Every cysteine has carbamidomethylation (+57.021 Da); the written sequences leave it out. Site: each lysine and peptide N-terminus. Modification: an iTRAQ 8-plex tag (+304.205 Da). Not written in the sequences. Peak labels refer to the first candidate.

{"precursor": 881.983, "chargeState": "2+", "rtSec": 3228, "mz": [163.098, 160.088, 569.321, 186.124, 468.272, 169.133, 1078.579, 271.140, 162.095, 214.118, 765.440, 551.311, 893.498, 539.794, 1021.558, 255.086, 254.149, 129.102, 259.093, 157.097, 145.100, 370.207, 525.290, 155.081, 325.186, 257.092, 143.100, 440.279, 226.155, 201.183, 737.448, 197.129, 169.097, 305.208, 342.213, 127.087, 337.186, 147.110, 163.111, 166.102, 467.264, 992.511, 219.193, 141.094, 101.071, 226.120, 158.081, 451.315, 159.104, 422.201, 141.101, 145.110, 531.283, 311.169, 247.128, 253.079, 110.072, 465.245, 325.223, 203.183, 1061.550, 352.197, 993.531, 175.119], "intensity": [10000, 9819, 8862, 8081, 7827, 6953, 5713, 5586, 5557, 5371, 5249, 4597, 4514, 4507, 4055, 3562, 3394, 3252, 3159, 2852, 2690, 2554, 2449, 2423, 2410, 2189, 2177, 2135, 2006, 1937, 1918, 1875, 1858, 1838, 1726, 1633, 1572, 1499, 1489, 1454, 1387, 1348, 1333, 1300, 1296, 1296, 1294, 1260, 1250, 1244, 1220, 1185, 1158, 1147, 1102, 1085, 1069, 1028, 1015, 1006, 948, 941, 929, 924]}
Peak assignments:
468.27: b1 +Y
569.32: b2 +T
765.44: b4 +PV
893.50: b5 +Q
1021.56: b6 +Q
1078.58: b7 +G
551.31: b2-H2O
1061.55: b7-NH3
440.28: a1
737.45: a4
254.15: int GPV
271.14: int GVN
311.17: int GPVG
325.19: int PVQ
370.21: int VGVN
101.07: imm(Q)
305.21: tag ion
Ranking:
1) YTPVQQGPVGVNVT (confidence 85%)
Formula: C72[13C]7H127N20[15N]O24
Calculated monoisotopic mass: 1761.9568 Da
Matched intensity: 35%
Bonds covered: 6 of 13
Specificity: one end was not made by the enzyme
Stretches of unproven order: P3-V4, P8-T14

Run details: Sampled organism(s): Homo sapiens. The study looks for proteins that differ in uterosacral ligament connective tissue between women with pelvic organ prolapse and control women. Tissue from four prolapse patients and four controls was labelled with iTRAQ, and the labelled samples were pooled and analysed together; candidates were checked by western blot. Digestion: trypsin. MS used: Q Exactive.